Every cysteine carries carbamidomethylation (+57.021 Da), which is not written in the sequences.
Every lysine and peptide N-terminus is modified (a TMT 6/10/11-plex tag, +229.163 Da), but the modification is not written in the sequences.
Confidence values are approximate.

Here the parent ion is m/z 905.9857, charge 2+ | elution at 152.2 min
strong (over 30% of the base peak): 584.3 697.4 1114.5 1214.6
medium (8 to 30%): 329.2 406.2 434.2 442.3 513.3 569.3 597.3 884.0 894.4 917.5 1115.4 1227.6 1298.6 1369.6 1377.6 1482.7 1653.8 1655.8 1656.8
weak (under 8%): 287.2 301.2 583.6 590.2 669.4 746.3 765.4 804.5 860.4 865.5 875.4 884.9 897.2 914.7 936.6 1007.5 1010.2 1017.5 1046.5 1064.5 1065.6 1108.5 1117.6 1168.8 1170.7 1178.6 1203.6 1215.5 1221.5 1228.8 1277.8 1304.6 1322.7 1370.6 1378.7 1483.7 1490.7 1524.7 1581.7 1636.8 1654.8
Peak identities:
287.2  b1
406.2  a2
434.2  b2
569.3  a3
590.2  y4
597.3  b3
765.4  b5
804.5  y6
894.4  b6
917.5  y7
1007.5  b7
1046.5  y8
1108.5  b8
1117.6  y9
1203.6  b9-H2O
1214.6  y10
1215.5  y10+i
1221.5  b9
1304.6  b10-H2O
1322.7  b10
1377.6  y11
1378.7  y11+i
1490.7  b11-H2O
1524.7  y12
1636.8  b12
Putative peptide: GFYPAEITLTWQR
Estimated confidence: near certain
Mods: only the fixed ones; Molecular formula: C83[13C]4H128N19[15N]O22; Error: -2.7 ppm; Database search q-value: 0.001; Cleavage: one end was not made by the enzyme; Residues whose order the peaks leave open: W11-Q12

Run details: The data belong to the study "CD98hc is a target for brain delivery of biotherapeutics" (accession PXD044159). Species of origin: Homo sapiens. Enzyme: trypsin. How were the spectra acquired? On Orbitrap Fusion, using CID. Fragment m/z values are accurate only to about 0.5.